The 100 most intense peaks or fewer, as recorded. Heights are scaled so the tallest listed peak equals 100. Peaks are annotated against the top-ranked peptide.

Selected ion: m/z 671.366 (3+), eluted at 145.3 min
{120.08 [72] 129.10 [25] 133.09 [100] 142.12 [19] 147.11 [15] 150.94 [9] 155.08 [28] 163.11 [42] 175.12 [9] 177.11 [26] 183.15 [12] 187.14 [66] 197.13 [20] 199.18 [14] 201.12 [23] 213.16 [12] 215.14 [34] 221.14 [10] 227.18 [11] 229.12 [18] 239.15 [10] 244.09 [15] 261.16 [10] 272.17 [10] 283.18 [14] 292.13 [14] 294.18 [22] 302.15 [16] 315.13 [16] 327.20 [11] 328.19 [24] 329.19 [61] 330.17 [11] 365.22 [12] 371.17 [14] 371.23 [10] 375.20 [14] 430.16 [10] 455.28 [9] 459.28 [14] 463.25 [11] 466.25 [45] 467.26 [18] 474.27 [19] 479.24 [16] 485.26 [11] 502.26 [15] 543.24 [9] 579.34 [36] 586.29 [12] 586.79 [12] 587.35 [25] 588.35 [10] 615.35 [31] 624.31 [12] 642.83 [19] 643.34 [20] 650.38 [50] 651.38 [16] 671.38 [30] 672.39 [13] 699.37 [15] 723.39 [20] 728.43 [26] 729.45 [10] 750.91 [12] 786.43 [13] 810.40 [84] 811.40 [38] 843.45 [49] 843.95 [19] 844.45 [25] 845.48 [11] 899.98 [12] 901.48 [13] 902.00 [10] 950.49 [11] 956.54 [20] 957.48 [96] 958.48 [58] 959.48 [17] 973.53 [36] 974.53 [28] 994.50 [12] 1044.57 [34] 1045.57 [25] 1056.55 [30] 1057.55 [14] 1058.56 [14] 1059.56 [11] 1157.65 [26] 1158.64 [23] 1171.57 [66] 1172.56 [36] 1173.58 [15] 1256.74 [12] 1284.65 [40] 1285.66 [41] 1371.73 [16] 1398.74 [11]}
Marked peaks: immonium F = 120.08, y_1 = 175.12, a_2 = 183.15, y_2 = 272.17, int(GFS) = 292.13, int(PGF) = 302.15, int(LDV) = 328.19, y_3 = 329.19, int(LLLD) = 455.28, y_4 = 466.25, y_4 isotope = 467.26, a_5 = 474.27, y_8++ = 479.24, b_5 = 502.26, y_5 = 579.34, y_10++ = 586.29, y_10++ isotope = 586.79, a_6 = 587.35, a_6 isotope = 588.35, b_6 = 615.35, y_11++ = 642.83, y_11++ isotope = 643.34, y_6 = 650.38, y_6 isotope = 651.38, y_12++ = 699.37, b_7 = 728.43, y_7 = 810.40, y_7 isotope = 811.40, y_16++ = 901.48, b_9 = 956.54, y_8 = 957.48, y_8 isotope = 958.48, y_8 2nd isotope = 959.48, y_9 = 1056.55, y_9 isotope = 1057.55, y_10 = 1171.57, y_10 isotope = 1172.56, y_11 = 1284.65, y_11 isotope = 1285.66
Interpretation: IPGFSLLLDVFC(cam)ALHGPR (prob. 99%)
Modifications: carbamidomethylation on C12
Molecular formula: C94H146N24O23S
Theoretical neutral mass: 2011.0713 Da
Bond coverage: 14 of 17
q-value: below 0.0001
Order not fixed by the main ion series: I1-P2, G3-S5
Likely also present: ITLDAQDVLAHLVQMAFK, 3+, precursor 671.70. Ions: y_1 = 147.11, b_2 = 215.14, y_2 = 294.18, y_3 = 365.22, y_6 = 723.39, y_8 = 973.53, y_10 = 1157.65

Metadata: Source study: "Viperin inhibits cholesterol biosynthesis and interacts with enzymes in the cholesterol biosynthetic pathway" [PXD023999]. Sample from Homo sapiens. Conditions of this sample: strain: HEK293T; material: cells; genotype: 3x-FLAG-viperin overexpression; treatment: anti-FLAG pull-down; extract: anti-FLAG immunoprecipitation. The protease used was trypsin. Run on Orbitrap Fusion, fragmented with HCD.